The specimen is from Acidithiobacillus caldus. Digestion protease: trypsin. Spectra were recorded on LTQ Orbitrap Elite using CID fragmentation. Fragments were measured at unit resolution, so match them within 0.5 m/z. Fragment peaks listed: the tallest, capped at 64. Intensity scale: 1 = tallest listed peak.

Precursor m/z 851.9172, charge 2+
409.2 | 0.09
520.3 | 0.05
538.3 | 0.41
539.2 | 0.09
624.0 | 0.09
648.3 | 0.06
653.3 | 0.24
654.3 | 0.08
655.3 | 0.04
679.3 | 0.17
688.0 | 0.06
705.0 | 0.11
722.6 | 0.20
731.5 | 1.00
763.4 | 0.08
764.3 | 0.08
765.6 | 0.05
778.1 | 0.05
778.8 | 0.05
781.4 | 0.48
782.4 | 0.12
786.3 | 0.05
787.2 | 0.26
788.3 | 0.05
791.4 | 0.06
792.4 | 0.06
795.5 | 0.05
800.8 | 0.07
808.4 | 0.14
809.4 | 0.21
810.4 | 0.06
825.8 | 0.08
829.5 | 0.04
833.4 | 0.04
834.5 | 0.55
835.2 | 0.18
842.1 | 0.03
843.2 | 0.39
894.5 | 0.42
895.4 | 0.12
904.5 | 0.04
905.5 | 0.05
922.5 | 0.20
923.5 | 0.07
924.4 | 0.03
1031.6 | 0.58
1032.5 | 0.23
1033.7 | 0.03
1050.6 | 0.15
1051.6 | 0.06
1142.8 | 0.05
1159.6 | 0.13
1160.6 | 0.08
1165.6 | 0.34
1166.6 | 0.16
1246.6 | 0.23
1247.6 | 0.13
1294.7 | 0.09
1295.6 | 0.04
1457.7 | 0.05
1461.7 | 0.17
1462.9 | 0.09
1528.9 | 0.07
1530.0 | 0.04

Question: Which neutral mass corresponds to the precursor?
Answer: The neutral mass is 1701.820 Da, from (m/z − 1.00728) × 2.

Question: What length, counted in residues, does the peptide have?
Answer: Residue count: 14.

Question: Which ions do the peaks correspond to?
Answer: 409.2 y3; 520.3 y4-H2O; 538.3 y4; 539.2 y4 iso1; 624.0 y10++; 653.3 y5; 688.0 y11++; 722.6 y12-H2O++; 731.5 y12++; 763.4 y6-H2O; 764.3 y6-NH3; 781.4 y6; 782.4 y6 iso1; 791.4 b7-H2O; 792.4 b7-NH3; 795.5 y13++; 809.4 b7; 810.4 b7 iso1; 843.2 precursor-H2O++; 894.5 y7; 895.4 y7 iso1; 904.5 b8-H2O; 905.5 b8-NH3; 922.5 b8; 923.5 b8 iso1; 1031.6 y8; 1050.6 b9; 1051.6 b9 iso1; 1159.6 y9; 1160.6 y9 iso1; 1165.6 b10; 1166.6 b10 iso1; 1246.6 y10; 1247.6 y10 iso1; 1294.7 b11; 1295.6 b11 iso1; 1457.7 b12; 1461.7 y12; 1462.9 y12 iso1

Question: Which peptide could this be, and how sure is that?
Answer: LQSQSQHLQDEYAR (0.99)

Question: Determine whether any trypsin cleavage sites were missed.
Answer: Missed sites: 0.

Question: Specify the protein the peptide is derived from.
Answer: OmpA-like domain-containing protein (BAE27_07260, A0A1E7YMX5), residues 107 to 120.